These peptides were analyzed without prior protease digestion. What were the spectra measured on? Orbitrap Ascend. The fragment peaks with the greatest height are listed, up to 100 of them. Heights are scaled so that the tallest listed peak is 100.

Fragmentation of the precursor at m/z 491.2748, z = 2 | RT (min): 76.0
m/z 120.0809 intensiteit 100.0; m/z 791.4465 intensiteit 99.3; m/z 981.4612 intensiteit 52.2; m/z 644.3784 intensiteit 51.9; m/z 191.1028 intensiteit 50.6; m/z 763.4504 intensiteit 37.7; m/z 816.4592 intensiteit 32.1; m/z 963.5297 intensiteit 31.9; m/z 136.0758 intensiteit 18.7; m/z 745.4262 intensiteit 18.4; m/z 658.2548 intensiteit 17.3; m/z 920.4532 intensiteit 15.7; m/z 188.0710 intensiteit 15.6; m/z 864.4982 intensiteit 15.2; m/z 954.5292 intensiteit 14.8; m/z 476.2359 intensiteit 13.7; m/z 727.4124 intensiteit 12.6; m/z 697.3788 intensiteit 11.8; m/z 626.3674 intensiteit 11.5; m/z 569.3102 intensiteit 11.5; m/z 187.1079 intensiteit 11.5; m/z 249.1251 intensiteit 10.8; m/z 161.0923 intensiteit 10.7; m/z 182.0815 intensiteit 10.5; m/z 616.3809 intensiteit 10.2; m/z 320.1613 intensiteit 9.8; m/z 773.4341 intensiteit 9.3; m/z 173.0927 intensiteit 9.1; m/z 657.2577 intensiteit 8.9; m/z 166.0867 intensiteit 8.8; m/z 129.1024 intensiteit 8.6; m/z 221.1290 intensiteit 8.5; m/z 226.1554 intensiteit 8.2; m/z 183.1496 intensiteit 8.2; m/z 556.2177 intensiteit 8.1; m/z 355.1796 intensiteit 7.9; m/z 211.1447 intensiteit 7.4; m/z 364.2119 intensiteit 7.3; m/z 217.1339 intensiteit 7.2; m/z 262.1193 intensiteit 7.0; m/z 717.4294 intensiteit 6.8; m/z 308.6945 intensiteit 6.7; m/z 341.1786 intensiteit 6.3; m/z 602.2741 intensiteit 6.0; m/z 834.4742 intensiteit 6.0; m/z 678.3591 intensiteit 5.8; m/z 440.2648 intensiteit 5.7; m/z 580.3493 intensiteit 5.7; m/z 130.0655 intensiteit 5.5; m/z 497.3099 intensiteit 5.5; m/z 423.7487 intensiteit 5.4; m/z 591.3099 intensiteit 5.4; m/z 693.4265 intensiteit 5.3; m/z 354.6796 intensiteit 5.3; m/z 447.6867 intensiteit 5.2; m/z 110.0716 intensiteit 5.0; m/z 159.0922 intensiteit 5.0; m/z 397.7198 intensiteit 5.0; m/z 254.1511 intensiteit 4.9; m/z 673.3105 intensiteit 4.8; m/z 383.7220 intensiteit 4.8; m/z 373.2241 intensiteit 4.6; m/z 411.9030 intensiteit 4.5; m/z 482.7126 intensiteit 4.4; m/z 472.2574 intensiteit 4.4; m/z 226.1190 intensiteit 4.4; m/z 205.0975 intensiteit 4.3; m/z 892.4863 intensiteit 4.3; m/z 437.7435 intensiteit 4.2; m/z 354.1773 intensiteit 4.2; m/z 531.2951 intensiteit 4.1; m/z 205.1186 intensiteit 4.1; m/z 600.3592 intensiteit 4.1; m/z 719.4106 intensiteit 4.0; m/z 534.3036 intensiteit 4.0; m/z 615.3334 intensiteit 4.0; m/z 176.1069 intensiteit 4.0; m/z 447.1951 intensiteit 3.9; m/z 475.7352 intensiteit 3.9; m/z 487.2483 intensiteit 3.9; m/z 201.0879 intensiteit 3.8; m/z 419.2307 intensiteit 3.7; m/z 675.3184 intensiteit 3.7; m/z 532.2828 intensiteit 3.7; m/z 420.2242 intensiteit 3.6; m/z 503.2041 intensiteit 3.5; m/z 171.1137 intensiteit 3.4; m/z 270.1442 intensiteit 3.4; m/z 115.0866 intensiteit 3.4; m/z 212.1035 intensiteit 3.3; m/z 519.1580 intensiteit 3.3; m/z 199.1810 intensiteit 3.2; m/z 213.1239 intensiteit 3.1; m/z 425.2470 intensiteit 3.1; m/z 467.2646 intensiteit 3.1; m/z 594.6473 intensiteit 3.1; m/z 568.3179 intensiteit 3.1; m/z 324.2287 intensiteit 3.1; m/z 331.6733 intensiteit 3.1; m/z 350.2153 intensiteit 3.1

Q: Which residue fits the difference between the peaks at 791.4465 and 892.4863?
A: The peaks are 101.0398 apart, matching threonine (T) with residue mass 101.0477.

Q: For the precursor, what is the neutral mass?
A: 980.535 Da, from (m/z − 1.00728) × 2.

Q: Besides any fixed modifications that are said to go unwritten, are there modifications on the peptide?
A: Nope.

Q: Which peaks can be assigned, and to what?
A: 120.0809: imm. F, 791.4465: b7, 644.3784: b6, 191.1028: y2, 763.4504: a7, 816.4592: y8-H2O, 864.4982: a8, 626.3674: b6-H2O, 616.3809: a6, 320.1613: y3-H2O, 773.4341: b7-H2O, 173.0927: y2-H2O, 217.1339: a2, 834.4742: y8, 497.3099: int(PKGTI), 591.3099: y6-H2O, 373.2241: b3, 892.4863: b8, 437.7435: b8-H2O++, 531.2951: b5, 719.4106: y7-H2O, 419.2307: int(GTIF)

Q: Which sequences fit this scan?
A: FPKGTIFTA (confidence 99%)

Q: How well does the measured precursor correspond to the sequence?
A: That is an error of +2.0 ppm, since the calculated m/z is 491.2738.

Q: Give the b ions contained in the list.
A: b3, b5, b6, b7 and b8.

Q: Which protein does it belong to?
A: Mitotic checkpoint serine/threonine-protein kinase BUB1 (BUB1, O43683), residues 956 to 964.